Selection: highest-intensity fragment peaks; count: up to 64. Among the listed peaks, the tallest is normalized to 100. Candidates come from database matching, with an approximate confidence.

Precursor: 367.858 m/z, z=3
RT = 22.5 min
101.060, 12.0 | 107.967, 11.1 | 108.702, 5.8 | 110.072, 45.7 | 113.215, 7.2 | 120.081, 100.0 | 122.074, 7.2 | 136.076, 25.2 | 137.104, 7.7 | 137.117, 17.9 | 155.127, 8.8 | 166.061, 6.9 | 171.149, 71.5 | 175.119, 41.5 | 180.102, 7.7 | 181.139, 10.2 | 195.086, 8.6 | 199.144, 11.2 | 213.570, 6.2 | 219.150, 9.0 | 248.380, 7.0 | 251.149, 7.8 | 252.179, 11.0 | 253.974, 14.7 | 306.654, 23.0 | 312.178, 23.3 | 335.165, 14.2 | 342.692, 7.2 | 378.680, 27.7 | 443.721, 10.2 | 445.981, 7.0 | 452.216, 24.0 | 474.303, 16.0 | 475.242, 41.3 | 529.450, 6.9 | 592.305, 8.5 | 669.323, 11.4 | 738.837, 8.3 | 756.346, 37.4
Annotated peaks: 120.081: immonium F; 171.149: a2; 110.072: immonium H; 175.119: y1; 475.242: y3; 756.346: y6; 378.680: y6^2; 136.076: immonium Y; 452.216: y7^2; 312.178: y2; 306.654: y4^2; 335.165: y5^2; 669.323: y5; 199.144: b2; 195.086: internal-GH
What it could be:
#1 VVFSGHYHR [0.99]
Modifications: none; Formula: C51H72N16O12; Calculated mass: 1100.5516 Da; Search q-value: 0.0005

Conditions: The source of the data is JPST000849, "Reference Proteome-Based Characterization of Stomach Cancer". The sample analysed here came from Homo sapiens. Recorded for this sample: strain: SNU-1; material: cells; health: stomach cancer; fraction: fraction 7. Proteolytic enzyme: trypsin. Instrument and fragmentation method: Q Exactive, HCD.